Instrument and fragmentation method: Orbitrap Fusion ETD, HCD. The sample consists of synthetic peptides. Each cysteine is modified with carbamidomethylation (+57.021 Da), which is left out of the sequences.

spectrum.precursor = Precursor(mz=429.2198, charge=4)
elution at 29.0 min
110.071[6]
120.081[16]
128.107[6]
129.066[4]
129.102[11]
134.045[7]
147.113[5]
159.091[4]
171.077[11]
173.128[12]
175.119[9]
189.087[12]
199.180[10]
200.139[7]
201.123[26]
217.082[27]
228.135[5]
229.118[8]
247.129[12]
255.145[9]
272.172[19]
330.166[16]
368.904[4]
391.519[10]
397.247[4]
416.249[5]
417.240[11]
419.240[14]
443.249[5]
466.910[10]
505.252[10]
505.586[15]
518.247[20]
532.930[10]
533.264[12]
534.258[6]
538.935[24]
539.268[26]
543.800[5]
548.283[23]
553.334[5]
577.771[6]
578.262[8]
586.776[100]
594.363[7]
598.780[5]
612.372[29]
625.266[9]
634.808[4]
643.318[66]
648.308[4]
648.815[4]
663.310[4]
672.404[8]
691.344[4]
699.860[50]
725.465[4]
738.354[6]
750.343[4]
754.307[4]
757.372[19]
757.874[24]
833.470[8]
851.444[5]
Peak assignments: 175.119 is y1 +R, 272.172 is y2 +P, 419.240 is y3 +F, 548.283 is y4 +E, 663.310 is y5 +D, 750.343 is y6 +S, 518.247 is y8 2+ +RE, 586.776 is y9 2+ +H, 391.519 is y9 3+, 643.318 is y10 2+ +I, 699.860 is y11 2+ +L, 466.910 is y11 3+, 757.372 is y12 2+ +D, 505.252 is y12 3+, 538.935 is y13 3+ +T, 201.123 is b2 +VT, 255.145 is y2-NH3, 577.771 is y9-H2O 2+, 578.262 is y9-NH3 2+, 634.808 is y10-NH3 2+, 691.344 is y11-NH3 2+, 173.128 is a2, 189.087 is internal TD-CO, 217.082 is internal TD, 229.118 is internal DL, 330.166 is internal TDL, 443.249 is internal TDLI, 110.071 is Imm-H, 120.081 is Imm-F, 505.586 is y12 3+ isotope, 539.268 is y13 3+ isotope, 757.874 is y12 2+ isotope
Rank 1: VTDLIHRESDEFPR (confidence 99%)
Modified residues: none; Chemical formula: C74H116N22O25; Matched intensity: 72%; Bond coverage: 12 of 13; Stretches of unproven order: R7-E8